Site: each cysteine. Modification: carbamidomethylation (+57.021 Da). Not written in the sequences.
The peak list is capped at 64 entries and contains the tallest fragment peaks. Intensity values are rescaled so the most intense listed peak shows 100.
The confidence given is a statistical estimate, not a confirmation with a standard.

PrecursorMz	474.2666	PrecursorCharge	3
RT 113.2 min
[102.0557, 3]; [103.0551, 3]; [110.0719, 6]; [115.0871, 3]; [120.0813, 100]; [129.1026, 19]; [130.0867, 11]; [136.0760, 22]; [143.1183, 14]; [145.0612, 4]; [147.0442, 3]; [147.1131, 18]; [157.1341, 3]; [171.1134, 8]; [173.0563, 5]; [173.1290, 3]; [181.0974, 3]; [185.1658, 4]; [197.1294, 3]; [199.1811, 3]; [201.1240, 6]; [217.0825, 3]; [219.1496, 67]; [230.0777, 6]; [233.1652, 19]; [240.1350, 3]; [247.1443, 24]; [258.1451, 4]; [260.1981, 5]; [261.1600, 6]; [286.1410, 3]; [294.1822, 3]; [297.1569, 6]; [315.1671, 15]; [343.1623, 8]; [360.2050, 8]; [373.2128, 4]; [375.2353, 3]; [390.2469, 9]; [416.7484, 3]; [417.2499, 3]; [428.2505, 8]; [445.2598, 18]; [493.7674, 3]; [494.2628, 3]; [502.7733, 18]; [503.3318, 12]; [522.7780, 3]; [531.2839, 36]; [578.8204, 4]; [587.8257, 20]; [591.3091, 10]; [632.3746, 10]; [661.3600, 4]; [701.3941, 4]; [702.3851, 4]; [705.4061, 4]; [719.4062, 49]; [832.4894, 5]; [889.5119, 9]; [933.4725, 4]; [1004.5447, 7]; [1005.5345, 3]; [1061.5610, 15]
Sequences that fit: {"VFLGN(deam)GISELSRK": "99%"}
Modified residues: deamidation on N5 | Elemental formula: C63H105N17O20 | Precursor error: +4.1 ppm | Bonds covered: 11 of 12 | Protein's organism: Homo sapiens | Order not fixed by the main ion series: S11-R12
Fragment assignments:
[102.0557, 3] <imm E>; [103.0551, 3] <unassigned>; [110.0719, 6] <unassigned>; [115.0871, 3] <unassigned>; [120.0813, 100] <imm F>; [129.1026, 19] <y1-H2O>; [130.0867, 11] <y1-NH3>; [136.0760, 22] <unassigned>; [143.1183, 14] <LG-CO internal>; [145.0612, 4] <GN(deam)-CO internal>; [147.0442, 3] <unassigned>; [147.1131, 18] <y1>; [157.1341, 3] <unassigned>; [171.1134, 8] <LG internal>; [173.0563, 5] <GN(deam) internal>; [173.1290, 3] <IS-CO internal>; [181.0974, 3] <unassigned>; [185.1658, 4] <unassigned>; [197.1294, 3] <unassigned>; [199.1811, 3] <unassigned>; [201.1240, 6] <IS internal>; [217.0825, 3] <SE internal>; [219.1496, 67] <a2>; [230.0777, 6] <GN(deam)G internal>; [233.1652, 19] <FL-CO internal>; [240.1350, 3] <GIS-H2O internal>; [247.1443, 24] <b2>; [258.1451, 4] <GIS internal>; [260.1981, 5] <unassigned>; [261.1600, 6] <FL internal>; [286.1410, 3] <LGN(deam) internal>; [294.1822, 3] <unassigned>; [297.1569, 6] <unassigned>; [315.1671, 15] <unassigned>; [343.1623, 8] <LGN(deam)G internal>; [360.2050, 8] <y6++>; [373.2128, 4] <unassigned>; [375.2353, 3] <unassigned>; [390.2469, 9] <y3>; [416.7484, 3] <y7++>; [417.2499, 3] <b4>; [428.2505, 8] <unassigned>; [445.2598, 18] <y8++>; [493.7674, 3] <y9-H2O++>; [494.2628, 3] <y9-NH3++>; [502.7733, 18] <y9++>; [503.3318, 12] <y4>; [522.7780, 3] <unassigned>; [531.2839, 36] <y10++>; [578.8204, 4] <y11-H2O++>; [587.8257, 20] <y11++>; [591.3091, 10] <unassigned>; [632.3746, 10] <y5>; [661.3600, 4] <y12++>; [701.3941, 4] <y6-H2O>; [702.3851, 4] <b7>; [705.4061, 4] <unassigned>; [719.4062, 49] <y6>; [832.4894, 5] <y7>; [889.5119, 9] <y8>; [933.4725, 4] <unassigned>; [1004.5447, 7] <y9>; [1005.5345, 3] <unassigned>; [1061.5610, 15] <y10>

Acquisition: Material from Homo sapiens was analysed. Sample conditions: method: Q Exactive, LC-MS/MS. Digestion was done with trypsin. Peptide fragmentation: HCD.